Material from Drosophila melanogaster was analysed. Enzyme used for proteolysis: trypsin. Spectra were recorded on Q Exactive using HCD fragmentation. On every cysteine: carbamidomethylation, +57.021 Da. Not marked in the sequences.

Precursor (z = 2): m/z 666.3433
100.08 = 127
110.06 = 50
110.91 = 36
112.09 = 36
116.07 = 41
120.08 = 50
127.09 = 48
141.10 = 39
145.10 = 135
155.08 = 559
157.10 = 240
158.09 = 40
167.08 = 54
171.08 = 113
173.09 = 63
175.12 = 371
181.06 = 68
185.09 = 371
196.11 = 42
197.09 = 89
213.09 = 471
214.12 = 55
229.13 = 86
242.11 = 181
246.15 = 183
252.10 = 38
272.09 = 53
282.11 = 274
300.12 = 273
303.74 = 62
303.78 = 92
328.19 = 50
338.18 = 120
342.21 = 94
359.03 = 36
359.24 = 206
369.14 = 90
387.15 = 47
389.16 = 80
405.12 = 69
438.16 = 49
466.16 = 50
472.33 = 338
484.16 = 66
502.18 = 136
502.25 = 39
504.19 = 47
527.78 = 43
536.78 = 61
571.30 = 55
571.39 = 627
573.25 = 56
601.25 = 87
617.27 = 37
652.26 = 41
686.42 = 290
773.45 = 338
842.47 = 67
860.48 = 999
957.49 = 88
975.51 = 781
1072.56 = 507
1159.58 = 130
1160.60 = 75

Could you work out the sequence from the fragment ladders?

The neutral mass is 1330.672 Da for the 2+ precursor at m/z 666.3433.

y series (read from the C-terminus; start 19.018, water plus a proton):
y1 175.12: +156.10 = R
y2 246.15: +71.03 = A
y3 359.24: +113.09 = L/I
y4 472.33: +113.09 = L/I
y5 571.39: +99.06 = V
y6 686.42: +115.03 = D
y7 773.45: +87.03 = S
y8 860.48: +87.03 = S
y9 975.51: +115.03 = D
y10 1072.56: +97.05 = P
y11 1159.58: +87.02 = S
Mass difference, last y ion to MH+: 172.10 = a gap consistent with A + T

These singly charged ions give only part of the sequence: <172.10>SPDSSDVLLAR. Each L may be isoleucine.

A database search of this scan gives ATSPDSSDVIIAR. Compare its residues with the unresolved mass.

172.10: AT, 172.085 by calculation
Total: 1330.673 Da calculated, 1330.672 Da from the precursor.

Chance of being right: 99%
Assignments:
* 860.48 = y8
* 975.51 = y9
* 571.39 = y5
* 155.08 = b2-H2O
* 1072.56 = y10
* 213.09 = internal-PD
* 175.12 = y1
* 185.09 = internal-SP
* 472.33 = y4
* 773.45 = y7
* 686.42 = y6
* 282.11 = internal-SPD-H2O
* 300.12 = internal-SPD
* 157.10 = internal-SP-CO
* 359.24 = y3
* 246.15 = y2
* 242.11 = b3-H2O
* 502.18 = internal-PDSSD
* 145.10 = a2
* 1159.58 = y11
* 342.21 = y3-NH3
* 957.49 = y9-H2O
* 601.25 = internal-PDSSDV
* 229.13 = y2-NH3
* 389.16 = internal-SSDV
* 405.12 = internal-DSSD
* 842.47 = y8-H2O
* 173.09 = b2
* 536.78 = y10 2+
* 571.30 = y11-H2O 2+
* 167.08 = internal-SP-H2O
* 328.19 = internal-DVI
* 387.15 = internal-SPDS
* 527.78 = y10-H2O 2+
* 158.09 = y1-NH3
* 112.09 = R-NH3 immonium